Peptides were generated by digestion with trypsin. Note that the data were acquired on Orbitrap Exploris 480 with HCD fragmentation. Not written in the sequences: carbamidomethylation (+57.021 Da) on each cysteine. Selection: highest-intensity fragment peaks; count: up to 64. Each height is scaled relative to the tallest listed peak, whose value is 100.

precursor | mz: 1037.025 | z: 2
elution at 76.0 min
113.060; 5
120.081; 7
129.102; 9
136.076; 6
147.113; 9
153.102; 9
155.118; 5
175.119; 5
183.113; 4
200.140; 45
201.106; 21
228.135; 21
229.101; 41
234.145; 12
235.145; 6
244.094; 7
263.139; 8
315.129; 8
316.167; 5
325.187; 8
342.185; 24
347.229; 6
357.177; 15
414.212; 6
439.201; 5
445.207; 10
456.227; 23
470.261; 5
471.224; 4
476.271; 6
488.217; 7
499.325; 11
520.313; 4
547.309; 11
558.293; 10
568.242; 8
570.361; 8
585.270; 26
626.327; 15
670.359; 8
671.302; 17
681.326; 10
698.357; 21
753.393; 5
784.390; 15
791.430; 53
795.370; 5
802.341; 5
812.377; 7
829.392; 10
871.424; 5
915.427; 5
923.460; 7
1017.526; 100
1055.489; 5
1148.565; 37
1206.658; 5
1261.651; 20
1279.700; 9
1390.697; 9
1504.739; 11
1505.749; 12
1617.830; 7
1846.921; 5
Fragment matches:
* 147.113 = y1 +K
* 234.145 = y2 +S
* 347.229 = y3 +I
* 476.271 = y4 +E
* 547.309 = y5 +A
* 791.430 = y7 +PF
* 1017.526 = y9 +PQ[Deamidated]
* 1148.565 = y10 +M
* 1261.651 = y11 +L
* 1390.697 = y12 +E
* 1504.739 = y13 +N
* 1617.830 = y14 +L
* 923.460 = y16 2+ +PM
* 228.135 = b2 +NI
* 325.187 = b3 +P
* 456.227 = b4 +M
* 129.102 = y1-H2O
* 439.201 = b4-NH3
* 795.370 = b7-NH3
* 200.140 = a2
* 201.106 = internal-PM-CO
* 229.101 = internal-PM
* 244.094 = internal-NE
* 316.167 = internal-PFA
* 342.185 = internal-IPM
* 357.177 = internal-LNE
* 445.207 = internal-Q[Deamidated]PFA
* 470.261 = internal-LNEL
* 471.224 = internal-ELMP
* 488.217 = internal-MLNE
* 558.293 = internal-PFAEI
* 585.270 = internal-PMLNE
* 671.302 = internal-PQ[Deamidated]PFAE
* 698.357 = internal-PMLNEL
* 120.081 = Imm-F
* 1505.749 = y13 M+1
Interpretation: NIPMLNELMPQ[Deamidated]PFAEISK
Confidence: confident
Intensity explained: 76%
Neutral mass: 2072.035 Da